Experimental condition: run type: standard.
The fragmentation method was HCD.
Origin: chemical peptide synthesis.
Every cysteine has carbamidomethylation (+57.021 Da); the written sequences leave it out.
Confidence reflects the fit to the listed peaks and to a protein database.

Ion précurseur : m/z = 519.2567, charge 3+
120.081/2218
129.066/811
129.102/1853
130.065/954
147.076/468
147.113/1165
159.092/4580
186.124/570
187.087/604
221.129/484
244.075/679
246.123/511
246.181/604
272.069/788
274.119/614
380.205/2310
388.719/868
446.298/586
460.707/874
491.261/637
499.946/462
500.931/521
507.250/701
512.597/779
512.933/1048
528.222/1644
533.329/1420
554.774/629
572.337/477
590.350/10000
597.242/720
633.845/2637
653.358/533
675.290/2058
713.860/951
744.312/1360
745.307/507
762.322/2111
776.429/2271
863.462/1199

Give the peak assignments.
y1 (147.113); y2 (246.181); y4 (446.298); y5 (533.329); y6 (590.350); y7 (776.429); y7++ (388.719); y8 (863.462); y12++ (633.845); y13++ (713.860); y1-H2O (129.102); y6-H2O (572.337); y7-NH3++ (380.205); b2-H2O (272.069); b5-H2O (528.222); b6-H2O (675.290); b7-H2O (762.322); internal GK (186.124); internal SW-CO (246.123); internal SW (274.119); immonium F (120.081); immonium W (159.092)

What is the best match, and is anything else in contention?
ECGKAFSWGSSLVK (confidence 0.99)

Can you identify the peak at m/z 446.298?
m/z 446.298 is identified as y4, representing the last 4 residues (SLVK), charge 1+.

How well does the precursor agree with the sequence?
-1.2 ppm, based on a calculated m/z of 519.2573.

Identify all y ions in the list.
y1, y2, y4, y5, y6, y7, y8, y12 and y13.

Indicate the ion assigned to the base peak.
The identity of the m/z 590.350 peak is y6: the last 6 residues (GSSLVK), charge 1+.